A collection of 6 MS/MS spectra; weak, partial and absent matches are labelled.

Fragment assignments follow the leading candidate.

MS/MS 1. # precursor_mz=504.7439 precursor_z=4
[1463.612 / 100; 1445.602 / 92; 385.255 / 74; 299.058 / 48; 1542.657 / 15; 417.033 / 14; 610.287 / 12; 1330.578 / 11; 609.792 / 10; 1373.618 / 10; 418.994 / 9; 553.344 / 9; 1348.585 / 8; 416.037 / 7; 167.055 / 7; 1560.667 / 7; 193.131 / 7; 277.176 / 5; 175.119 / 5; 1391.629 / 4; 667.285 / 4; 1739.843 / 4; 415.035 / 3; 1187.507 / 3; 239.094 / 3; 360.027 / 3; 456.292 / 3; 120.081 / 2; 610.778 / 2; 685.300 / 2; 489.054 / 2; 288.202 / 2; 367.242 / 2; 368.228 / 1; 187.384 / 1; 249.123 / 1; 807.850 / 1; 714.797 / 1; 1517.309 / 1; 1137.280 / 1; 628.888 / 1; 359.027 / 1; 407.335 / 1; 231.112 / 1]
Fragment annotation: 120.08 = immonium F; 175.12 = y1; 193.13 = y3(2+); 249.12 = a2; 277.18 = y5(2+); 288.20 = y2; 367.24 = y3-H2O; 368.23 = y3-NH3; 385.26 = y3; 456.29 = y4; 553.34 = y5; 609.79 = y11(2+); 667.29 = b5-H2O; 685.30 = b5; 1445.60 = b12-H2O; 1463.61 = b12; 1542.66 = b13-H2O; 1560.67 = b13; 1739.84 = y15
Sequence: EFFNFLPLSSQDPAPIR and a calcium ion in place of two protons (+37.947 Da), position not fixed by the fragments
Confidence: 0.90
Source protein: Propionyl-CoA carboxylase beta chain, mitochondrial (Pccb, Q99MN9)
Residues: 275-291

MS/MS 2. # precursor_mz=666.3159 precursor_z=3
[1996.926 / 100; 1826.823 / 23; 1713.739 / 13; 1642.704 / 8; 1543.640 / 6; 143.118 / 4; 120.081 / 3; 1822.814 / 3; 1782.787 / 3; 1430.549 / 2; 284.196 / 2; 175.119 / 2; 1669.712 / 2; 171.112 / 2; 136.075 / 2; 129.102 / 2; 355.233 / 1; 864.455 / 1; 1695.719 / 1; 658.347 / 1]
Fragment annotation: 143.12 = a2; 171.11 = b2; 175.12 = y1; 284.20 = b3; 355.23 = b4; 658.35 = y6; 1430.55 = y13; 1543.64 = y14; 1642.70 = y15; 1695.72 = y16-H2O; 1713.74 = y16; 1822.81 = b18; 1826.82 = y17; 1996.93 = precursor
Sequence: GILAVLDEAC(+57.02)STAGPITDR, carrying a calcium ion in place of two protons (+37.947 Da) at an undetermined site
Confidence: 0.40

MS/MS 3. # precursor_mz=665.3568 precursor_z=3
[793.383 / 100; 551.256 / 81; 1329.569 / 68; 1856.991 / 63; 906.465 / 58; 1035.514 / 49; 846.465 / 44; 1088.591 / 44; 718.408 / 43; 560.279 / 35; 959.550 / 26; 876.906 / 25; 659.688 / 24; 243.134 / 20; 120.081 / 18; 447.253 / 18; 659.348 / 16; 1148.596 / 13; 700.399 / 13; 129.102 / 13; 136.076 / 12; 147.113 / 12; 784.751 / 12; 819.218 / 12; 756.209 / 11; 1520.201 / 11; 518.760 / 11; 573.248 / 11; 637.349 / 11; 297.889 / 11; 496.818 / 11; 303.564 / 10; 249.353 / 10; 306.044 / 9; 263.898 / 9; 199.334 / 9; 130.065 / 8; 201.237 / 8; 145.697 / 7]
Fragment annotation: 129.10 = y1-H2O; 147.11 = y1; 243.13 = internal-EL; 551.26 = b5; 659.35 = precursor-H2O(3+); 659.69 = precursor-H2O(3+) isotope; 700.40 = y6-H2O; 718.41 = y6; 793.38 = b7; 846.47 = y7; 906.47 = b8; 959.55 = y8; 1035.51 = b9; 1088.59 = y9; 1148.60 = b10; 1856.99 = y16
Sequence: HGVQELEIELQS(+27.99)QLSKK
Confidence: 0.40
Other contenders: HGVQELEIELQSQLS(+27.99)KK (prob. 0.40); HGVQELEIELQSQLSK(+27.99)K (prob. 0.05)
Source protein: Keratin, type I cytoskeletal 9 (KRT9, P35527)
Residues: 375-391

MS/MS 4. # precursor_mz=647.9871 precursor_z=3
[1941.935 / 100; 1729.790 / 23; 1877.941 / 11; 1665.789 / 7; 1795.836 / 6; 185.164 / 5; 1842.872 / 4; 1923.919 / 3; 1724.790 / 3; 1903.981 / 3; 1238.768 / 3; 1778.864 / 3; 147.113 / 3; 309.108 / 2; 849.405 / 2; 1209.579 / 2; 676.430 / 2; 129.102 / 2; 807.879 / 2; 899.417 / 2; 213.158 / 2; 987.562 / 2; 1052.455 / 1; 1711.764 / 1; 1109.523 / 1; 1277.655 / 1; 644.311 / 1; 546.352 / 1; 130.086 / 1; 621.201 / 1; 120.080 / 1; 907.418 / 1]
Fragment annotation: 120.08 = immonium F; 129.10 = y1-H2O; 130.09 = y1-NH3; 147.11 = y1; 185.16 = a2; 213.16 = b2; 807.88 = y13(2+); 1665.79 = y14-CH4SO; 1711.76 = y14-H2O; 1724.79 = b14; 1729.79 = y14; 1778.86 = y15-CH4SO; 1795.84 = b15; 1842.87 = y15; 1941.94 = precursor
Sequence: VLDFEHFLPM(+15.99)LQTVAK with a calcium ion in place of two protons (+37.947 Da); the site is not settled
Confidence: 0.40

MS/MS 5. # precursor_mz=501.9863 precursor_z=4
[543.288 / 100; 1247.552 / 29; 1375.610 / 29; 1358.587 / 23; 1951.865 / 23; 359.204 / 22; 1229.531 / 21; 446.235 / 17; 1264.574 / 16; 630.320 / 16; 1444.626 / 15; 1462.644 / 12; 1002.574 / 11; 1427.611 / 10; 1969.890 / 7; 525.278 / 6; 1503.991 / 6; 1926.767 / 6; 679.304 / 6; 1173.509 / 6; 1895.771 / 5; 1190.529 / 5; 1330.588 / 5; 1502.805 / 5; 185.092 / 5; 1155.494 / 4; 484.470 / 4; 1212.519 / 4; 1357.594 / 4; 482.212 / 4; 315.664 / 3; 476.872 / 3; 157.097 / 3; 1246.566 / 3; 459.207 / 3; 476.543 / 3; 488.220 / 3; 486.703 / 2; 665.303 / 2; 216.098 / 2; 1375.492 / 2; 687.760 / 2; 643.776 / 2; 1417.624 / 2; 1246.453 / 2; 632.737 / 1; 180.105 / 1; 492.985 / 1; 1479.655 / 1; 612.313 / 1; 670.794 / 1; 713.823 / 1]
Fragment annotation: 157.10 = internal-SP-CO; 180.11 = y3(2+); 185.09 = internal-SP; 216.10 = b2; 315.66 = y6(2+); 359.20 = y3; 446.24 = y4; 459.21 = b14(3+); 488.22 = b15(3+); 525.28 = y5-H2O; 543.29 = y5; 612.31 = y6-H2O; 630.32 = y6; 679.30 = b14-H2O(2+); 1173.51 = b12-NH3; 1190.53 = b12; 1229.53 = b13-H2O; 1247.55 = b13; 1357.59 = b14-H2O; 1358.59 = b14-NH3; 1375.61 = b14; 1444.63 = b15-H2O; 1462.64 = b15
Sequence: QSLGH(+57.02)GQHGSGSGQSPSPSR
Confidence: 0.15
Other contenders: QSLGHGQH(+57.02)GSGSGQSPSPSR (prob. 0.15); (+57.02)-QSLGHGQHGSGSGQSPSPSR (prob. 0.10)

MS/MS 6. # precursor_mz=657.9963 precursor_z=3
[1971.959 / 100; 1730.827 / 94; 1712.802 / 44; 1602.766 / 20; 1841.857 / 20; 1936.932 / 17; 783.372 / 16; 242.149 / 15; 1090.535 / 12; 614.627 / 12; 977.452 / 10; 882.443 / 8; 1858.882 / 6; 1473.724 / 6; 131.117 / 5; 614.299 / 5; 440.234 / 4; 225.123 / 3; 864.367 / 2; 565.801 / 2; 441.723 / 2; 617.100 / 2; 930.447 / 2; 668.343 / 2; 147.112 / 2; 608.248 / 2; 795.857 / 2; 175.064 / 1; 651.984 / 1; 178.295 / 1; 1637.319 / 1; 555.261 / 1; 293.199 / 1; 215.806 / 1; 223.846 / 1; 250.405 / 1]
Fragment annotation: 225.12 = b2-NH3; 242.15 = b2; 440.23 = y3; 441.72 = y7(2+); 555.26 = y4; 651.98 = precursor-H2O(3+); 668.34 = y5; 783.37 = y6; 864.37 = b7; 882.44 = y7; 977.45 = b8; 1090.54 = b9; 1473.72 = y12; 1602.77 = y13; 1712.80 = y14-H2O; 1730.83 = y14; 1841.86 = y15-NH3; 1858.88 = y15; 1971.96 = precursor
Sequence: LQQELDDLLVDLDHQR with a sodium ion in place of a proton (+21.982 Da); the site is not settled
Confidence: 0.90
Source protein: Myosin-9 (Myh9, Q8VDD5)
Residues: 1418-1433

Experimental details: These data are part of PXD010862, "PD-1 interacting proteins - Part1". The sample is from Mus musculus. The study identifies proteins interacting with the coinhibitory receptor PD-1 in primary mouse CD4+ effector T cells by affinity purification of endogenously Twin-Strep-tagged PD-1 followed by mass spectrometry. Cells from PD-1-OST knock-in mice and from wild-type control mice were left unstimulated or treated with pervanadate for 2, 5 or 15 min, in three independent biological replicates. Digestion of the proteins employed trypsin. Mass spectrometer: Orbitrap Fusion Lumos. Where isotope peaks gave a fragment's charge, it was converted to its singly charged m/z.